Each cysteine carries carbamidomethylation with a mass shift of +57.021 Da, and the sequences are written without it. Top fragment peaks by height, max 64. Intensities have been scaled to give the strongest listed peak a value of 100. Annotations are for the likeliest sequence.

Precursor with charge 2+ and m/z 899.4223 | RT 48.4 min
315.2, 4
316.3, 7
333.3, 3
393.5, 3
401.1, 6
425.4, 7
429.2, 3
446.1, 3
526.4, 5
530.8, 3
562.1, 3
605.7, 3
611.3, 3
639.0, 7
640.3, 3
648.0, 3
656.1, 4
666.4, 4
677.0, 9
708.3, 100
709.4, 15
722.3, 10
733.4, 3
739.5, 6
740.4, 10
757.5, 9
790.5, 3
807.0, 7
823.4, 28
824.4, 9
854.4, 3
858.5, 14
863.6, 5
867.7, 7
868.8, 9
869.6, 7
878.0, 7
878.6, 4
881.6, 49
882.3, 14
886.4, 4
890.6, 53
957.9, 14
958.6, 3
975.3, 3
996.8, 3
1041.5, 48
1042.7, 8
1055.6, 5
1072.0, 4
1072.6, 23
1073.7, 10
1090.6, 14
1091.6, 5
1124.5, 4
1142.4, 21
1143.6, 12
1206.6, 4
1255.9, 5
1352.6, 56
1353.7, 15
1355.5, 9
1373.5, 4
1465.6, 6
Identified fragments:
- 425.4: y3 +YDK
- 611.3: y5 +AD
- 708.3: y6 +P
- 823.4: y7 +D
- 1041.5: y9 +FA
- 1142.4: y10 +T
- 1352.6: y12 +PL
- 677.0: y12++
- 733.4: y13++ +L
- 807.0: y14++ +M(ox)
- 333.3: b3 +QGM(ox)
- 446.1: b4 +L
- 757.5: b7 +PLT
- 1090.6: b10 +FAD
- 1124.5: y10-H2O
- 315.2: b3-H2O
- 429.2: b4-NH3
- 526.4: b5-NH3
- 739.5: b7-H2O
- 740.4: b7-NH3
- 958.6: b9-NH3
- 1072.6: b10-H2O
- 1355.5: b13-H2O
- 890.6: prec-H2O++
- 709.4: y6 13C
- 824.4: y7 13C
- 1042.7: y9 13C
- 1073.7: b10-H2O 13C
- 1091.6: b10 13C
- 1353.7: y12 13C
Top candidate: QGM(ox)LPLTFADPADYDK
Certainty: 99%
Could also be: none found
Formula: C80H120N18O27S
Calculated mass: 1796.8291 Da
Explained intensity: 67%
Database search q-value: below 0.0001

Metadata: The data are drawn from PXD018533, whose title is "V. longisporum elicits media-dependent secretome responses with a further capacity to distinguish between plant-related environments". Material from Verticillium longisporum was analysed. Recorded for this sample: strain: Vl43; material: culture supernatant (exoproteome); medium: simulated xylem medium; time: 4 days in test medium after 4 days pre-culture. Digestion: trypsin. Spectra were recorded on LTQ Orbitrap Velos using CID fragmentation. Fragment m/z values are accurate only to about 0.5.